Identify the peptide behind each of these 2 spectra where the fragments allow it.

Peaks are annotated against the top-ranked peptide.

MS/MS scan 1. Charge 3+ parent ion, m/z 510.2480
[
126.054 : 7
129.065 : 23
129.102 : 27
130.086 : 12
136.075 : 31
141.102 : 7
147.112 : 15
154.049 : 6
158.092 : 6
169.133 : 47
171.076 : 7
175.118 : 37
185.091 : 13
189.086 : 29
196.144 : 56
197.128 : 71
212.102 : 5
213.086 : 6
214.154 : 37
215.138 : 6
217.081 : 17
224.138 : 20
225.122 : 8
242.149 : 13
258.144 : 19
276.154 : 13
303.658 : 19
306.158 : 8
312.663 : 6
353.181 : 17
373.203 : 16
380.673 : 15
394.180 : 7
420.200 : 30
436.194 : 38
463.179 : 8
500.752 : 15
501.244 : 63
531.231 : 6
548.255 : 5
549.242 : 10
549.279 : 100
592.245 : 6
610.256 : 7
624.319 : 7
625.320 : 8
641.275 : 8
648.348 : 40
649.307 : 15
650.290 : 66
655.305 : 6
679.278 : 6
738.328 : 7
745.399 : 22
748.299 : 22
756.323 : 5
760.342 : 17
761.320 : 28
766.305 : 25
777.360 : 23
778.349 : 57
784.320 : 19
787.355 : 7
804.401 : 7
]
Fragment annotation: 175.118 y1 +R; 436.194 y3 +C(cam)T; 549.279 y4 +L; 648.348 y5 +V; 745.399 y6 +P; 373.203 y6^2; 394.180 b3 +AQH(cam); 610.256 b5 +ES; 784.320 b7 +SS; 158.092 y1-17; 592.245 b5-18; 679.278 b6-18; 766.305 b7-18; 756.323 a7
Putative peptide: AQH(cam)ESSSPVLC(cam)TR
Assignment confidence: 55%
Could also be: (cam)-AQHESSSPVLC(cam)TR (confidence 30%); something unlisted (confidence 15%)
These differ only in where the modification sits.
Measured neutral mass: 1527.722 Da

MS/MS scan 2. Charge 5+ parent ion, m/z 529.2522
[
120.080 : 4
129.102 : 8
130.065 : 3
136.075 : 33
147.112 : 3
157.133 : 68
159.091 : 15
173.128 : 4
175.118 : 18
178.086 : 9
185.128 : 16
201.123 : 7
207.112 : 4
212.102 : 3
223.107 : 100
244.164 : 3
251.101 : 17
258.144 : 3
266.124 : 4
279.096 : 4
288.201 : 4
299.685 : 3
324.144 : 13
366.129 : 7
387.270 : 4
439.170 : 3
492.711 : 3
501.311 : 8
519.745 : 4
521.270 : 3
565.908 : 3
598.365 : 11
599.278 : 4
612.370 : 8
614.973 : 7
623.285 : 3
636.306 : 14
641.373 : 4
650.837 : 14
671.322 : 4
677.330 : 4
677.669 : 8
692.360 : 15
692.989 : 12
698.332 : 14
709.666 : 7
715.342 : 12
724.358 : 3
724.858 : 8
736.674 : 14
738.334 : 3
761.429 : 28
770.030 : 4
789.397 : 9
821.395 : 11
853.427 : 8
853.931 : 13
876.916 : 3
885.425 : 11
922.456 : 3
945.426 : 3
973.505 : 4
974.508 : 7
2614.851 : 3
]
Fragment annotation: 175.118 y1 +R; 288.201 y2 +I; 387.270 y3 +V; 501.311 y4 +N; 598.365 y5 +P; 299.685 y5^2; 761.429 y6 +Y; 973.505 y8 +PD; 650.837 y11^2 +GNR; 724.358 y12^2 +M(ox); 821.395 y14^2 +GH; 885.425 y15^2 +Q; 636.306 y16^3 +H; 698.332 y17^3 +W; 736.674 y18^3 +D; 185.128 b2 +AL; 692.360 y12-64^2; 789.397 y14-64^2; 853.427 y15-64^2; 876.916 y15-17^2; 492.711 b8-17^2; 157.133 a2; 244.164 a3; 173.128 internal-LS-28; 201.123 internal-LS; 212.102 internal-PN; 223.107 internal-SY-28; 251.101 internal-SY; 266.124 internal-HQ; 279.096 internal-YD; 324.144 internal-WH; 366.129 internal-SYD; 439.170 internal-DWH; 136.075 imm. Y; 159.091 imm. W; 853.931 y15-64^2 M+1
Putative peptide: ALSYDWHQGHM(ox)GNRPDYPNVIR
Assignment confidence: 99%
Measured neutral mass: 2641.225 Da
Order not fixed by the main ion series: A1-L2, S3-Y4, G9-H10, G12-R14, P15-D16

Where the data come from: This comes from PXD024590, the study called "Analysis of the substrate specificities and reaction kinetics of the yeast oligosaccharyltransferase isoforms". The biological source of the sample is Saccharomyces cerevisiae. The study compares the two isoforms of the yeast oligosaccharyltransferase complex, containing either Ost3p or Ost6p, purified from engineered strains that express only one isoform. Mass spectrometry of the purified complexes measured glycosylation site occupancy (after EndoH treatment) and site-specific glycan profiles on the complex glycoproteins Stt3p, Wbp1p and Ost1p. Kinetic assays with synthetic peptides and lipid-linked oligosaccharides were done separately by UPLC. Immunopurified OST complexes (Ost4-1D4 tag) digested by FASP with trypsin; for site occupancy, peptides deglycosylated with EndoH; C18 ZipTip desalting; nanoLC C18 on Q Exactive, HCD data-dependent MS/MS (400–2000 m/z for occupancy, 800–2000 m/z for glycoprofiling). Recorded for this sample: strain: BY4742 derivative; material: purified oligosaccharyltransferase complex; genotype: OST3 complex only (ost6 deletion, OST3 overexpression, OST4-1D4 tag); extract: tryptic peptides, EndoH deglycosylated. Digestion was done with trypsin. Fragment spectra were generated by HCD and measured on Q Exactive.